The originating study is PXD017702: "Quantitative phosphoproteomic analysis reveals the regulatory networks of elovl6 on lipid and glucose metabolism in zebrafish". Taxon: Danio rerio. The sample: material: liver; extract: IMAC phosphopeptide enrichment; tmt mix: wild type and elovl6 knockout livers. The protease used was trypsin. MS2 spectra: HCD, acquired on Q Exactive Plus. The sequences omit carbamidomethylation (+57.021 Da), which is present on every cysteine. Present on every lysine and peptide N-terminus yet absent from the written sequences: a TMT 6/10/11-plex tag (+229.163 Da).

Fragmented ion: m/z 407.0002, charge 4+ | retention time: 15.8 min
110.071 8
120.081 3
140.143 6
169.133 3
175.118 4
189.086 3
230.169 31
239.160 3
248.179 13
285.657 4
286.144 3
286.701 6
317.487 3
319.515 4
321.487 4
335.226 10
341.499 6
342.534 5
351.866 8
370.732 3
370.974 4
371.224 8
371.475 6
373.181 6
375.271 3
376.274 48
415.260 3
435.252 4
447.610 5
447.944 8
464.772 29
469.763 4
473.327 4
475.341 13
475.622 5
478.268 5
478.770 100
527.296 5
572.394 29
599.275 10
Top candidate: SEVRAPSPPVK (confidence 0.99)
Elemental formula: C67[13C]8H127N17[15N]2O20
Calculated monoisotopic mass: 1623.9714 Da
Share of listed intensity explained: 59%
Cleavages seen: 5 of 10
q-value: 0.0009
Source protein: ATP-dependent DNA helicase Q5 isoform X1 (recql5, A0AC58J4E8)
Position in protein: 804-814
Observed mass: 1623.972 Da
Order not fixed by the main ion series: S1-P6
Marked peaks: 376.27 y1 | 475.34 y2 | 572.39 y3 | 286.70 y3++ | 335.23 y4++ | 435.25 b6++ | 478.77 b7++ | 527.30 b8++ | 469.76 b7-H2O++ | 230.17 cleaved tag